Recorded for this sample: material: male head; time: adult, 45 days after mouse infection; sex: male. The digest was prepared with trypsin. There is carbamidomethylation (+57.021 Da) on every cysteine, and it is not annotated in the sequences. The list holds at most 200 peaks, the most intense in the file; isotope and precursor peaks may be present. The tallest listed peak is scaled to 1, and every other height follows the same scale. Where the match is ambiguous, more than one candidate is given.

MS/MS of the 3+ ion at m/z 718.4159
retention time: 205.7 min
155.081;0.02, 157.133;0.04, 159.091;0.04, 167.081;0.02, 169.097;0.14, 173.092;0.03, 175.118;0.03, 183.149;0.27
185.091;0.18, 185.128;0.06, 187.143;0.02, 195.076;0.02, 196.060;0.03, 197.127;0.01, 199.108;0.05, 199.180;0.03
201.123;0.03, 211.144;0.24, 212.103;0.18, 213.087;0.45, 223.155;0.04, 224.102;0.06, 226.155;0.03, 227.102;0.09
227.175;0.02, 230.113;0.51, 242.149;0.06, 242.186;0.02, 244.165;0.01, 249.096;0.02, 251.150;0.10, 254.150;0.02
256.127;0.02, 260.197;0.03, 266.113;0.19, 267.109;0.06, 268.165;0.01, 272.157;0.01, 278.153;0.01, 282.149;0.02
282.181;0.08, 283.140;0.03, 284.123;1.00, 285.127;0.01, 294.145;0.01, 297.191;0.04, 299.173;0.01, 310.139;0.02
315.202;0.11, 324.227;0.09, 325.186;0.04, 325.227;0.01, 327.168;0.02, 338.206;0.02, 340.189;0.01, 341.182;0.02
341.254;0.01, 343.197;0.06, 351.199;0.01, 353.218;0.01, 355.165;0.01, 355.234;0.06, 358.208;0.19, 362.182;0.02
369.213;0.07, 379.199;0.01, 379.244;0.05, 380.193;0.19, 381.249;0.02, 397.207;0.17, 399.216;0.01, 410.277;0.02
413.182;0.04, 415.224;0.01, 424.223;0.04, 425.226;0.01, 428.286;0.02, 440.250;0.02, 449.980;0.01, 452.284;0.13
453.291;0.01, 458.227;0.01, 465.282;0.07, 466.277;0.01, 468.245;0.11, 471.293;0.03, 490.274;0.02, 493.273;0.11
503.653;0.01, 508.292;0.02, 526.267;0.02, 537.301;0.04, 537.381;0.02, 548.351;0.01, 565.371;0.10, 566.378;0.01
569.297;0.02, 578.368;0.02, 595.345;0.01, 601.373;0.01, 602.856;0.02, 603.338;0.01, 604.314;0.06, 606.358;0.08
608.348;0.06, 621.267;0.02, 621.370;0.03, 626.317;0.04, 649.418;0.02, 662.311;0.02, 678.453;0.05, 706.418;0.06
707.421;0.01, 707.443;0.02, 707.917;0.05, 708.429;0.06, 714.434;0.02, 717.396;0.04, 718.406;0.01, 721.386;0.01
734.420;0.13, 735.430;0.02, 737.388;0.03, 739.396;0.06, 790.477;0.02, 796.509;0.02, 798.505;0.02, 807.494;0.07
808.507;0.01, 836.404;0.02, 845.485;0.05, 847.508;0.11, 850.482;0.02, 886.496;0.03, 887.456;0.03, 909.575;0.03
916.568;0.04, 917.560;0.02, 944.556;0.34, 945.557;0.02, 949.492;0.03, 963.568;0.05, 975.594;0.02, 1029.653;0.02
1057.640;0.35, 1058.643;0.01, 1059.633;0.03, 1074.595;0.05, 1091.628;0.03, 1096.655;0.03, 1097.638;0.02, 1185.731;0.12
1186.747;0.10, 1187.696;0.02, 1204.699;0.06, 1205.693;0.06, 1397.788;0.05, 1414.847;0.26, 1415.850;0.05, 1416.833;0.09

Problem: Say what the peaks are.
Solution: [(155.081, "int. AT-H2O"), (157.133, "int. AL-CO"), (169.097, "int. PA"), (173.092, "int. AT"), (183.149, "int. IP-CO"), (185.091, "a2"), (185.128, "int. AL"), (195.076, "b2-H2O"), (199.180, "int. IL-CO"), (211.144, "int. IP"), (212.103, "y2-H2O"), (213.087, "b2"), (223.155, "int. HI-CO"), (226.155, "int. KP"), (227.175, "int. IL"), (230.113, "y2"), (242.149, "int. LQ"), (242.186, "int. IK"), (249.096, "int. EH-H2O"), (251.150, "int. HI"), (256.127, "a3"), (266.113, "b3-H2O"), (267.109, "int. EH"), (268.165, "int. GIP"), (282.181, "int. PAL"), (284.123, "b3"), (285.127, "b3 isotope"), (324.227, "int. IPI"), (325.227, "int. IPI isotope"), (341.182, "y3-NH3"), (343.197, "int. LATG"), (353.218, "int. PALA"), (355.234, "int. ILQ"), (358.208, "y3"), (362.182, "int. LEH-H2O"), (369.213, "a4"), (379.199, "b4-H2O"), (379.244, "int. HIK"), (380.193, "int. LEH"), (381.249, "int. GIPI"), (397.207, "b4"), (440.250, "a5"), (452.284, "int. PILQ"), (453.291, "int. PILQ isotope"), (468.245, "b5"), (471.293, "y4"), (493.273, "int. LLEH"), (537.301, "y9-H2O 2+"), (565.371, "int. PILQL"), (566.378, "int. PILQL isotope"), (569.297, "b6"), (602.856, "y10 2+"), (608.348, "y5"), (626.317, "b7"), (678.453, "int. PILQLL"), (707.917, "y12 2+"), (721.386, "b8-H2O"), (737.388, "y6"), (739.396, "b8"), (850.482, "y7"), (963.568, "y8"), (1074.595, "y9-NH3"), (1091.628, "y9"), (1187.696, "y10-NH3"), (1204.699, "y10"), (1205.693, "y10 isotope"), (1397.788, "y12-NH3"), (1414.847, "y12"), (1415.850, "y12 isotope"), (1416.833, "b14")]

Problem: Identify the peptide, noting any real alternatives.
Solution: DPALATGIPILQLLEHIKPN - confident

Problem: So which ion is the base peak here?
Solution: The signal at m/z 284.123 corresponds to b3, namely the first 3 residues (DPA), charge 1+.

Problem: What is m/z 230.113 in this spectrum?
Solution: m/z 230.113 is identified as y2, representing the last 2 residues (PN), charge 1+.

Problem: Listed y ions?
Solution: y2, y3, y4, y5, y6, y7, y8, y9, y10 and y12.

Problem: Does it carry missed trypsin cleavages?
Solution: Count: 0.